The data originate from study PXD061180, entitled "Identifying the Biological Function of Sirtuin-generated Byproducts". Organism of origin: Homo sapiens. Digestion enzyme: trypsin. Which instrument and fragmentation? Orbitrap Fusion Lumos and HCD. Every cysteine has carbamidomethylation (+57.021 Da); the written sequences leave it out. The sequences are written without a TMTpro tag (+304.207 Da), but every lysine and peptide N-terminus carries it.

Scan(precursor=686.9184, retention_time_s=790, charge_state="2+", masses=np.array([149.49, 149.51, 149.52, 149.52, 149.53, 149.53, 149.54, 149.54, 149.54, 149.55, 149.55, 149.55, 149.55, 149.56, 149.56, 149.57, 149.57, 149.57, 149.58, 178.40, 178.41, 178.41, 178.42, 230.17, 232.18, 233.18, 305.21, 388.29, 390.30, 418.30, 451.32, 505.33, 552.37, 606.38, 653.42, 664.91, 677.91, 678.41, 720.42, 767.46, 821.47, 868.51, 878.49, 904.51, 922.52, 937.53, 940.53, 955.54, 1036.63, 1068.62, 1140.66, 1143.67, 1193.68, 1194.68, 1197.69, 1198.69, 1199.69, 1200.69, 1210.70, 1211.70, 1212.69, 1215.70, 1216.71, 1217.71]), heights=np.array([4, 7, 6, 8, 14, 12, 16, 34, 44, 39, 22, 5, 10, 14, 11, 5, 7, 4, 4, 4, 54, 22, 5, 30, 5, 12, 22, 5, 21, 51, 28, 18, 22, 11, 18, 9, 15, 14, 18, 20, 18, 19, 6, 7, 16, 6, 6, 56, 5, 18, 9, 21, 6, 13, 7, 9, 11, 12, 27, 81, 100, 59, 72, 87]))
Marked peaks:
mz,ion
451.32,y1 +K
552.37,y2 +T
653.42,y3 +T
767.46,y4 +N
868.51,y5 +T
955.54,y6 +S
418.30,b1 +L
505.33,b2 +S
606.38,b3 +T
720.42,b4 +N
821.47,b5 +T
922.52,b6 +T
937.53,y6-H2O
904.51,b6-H2O
390.30,a1
677.91,precursor-H2O++
678.41,precursor-NH3++
305.21,cleaved tag
Best match: LSTNTTK 99%
Elemental formula: C47[13C]14H107N11[15N]4O19 | Error: +0.3 ppm | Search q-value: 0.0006 | Protein's organism: Homo sapiens | Peptide ends: one end was not made by the enzyme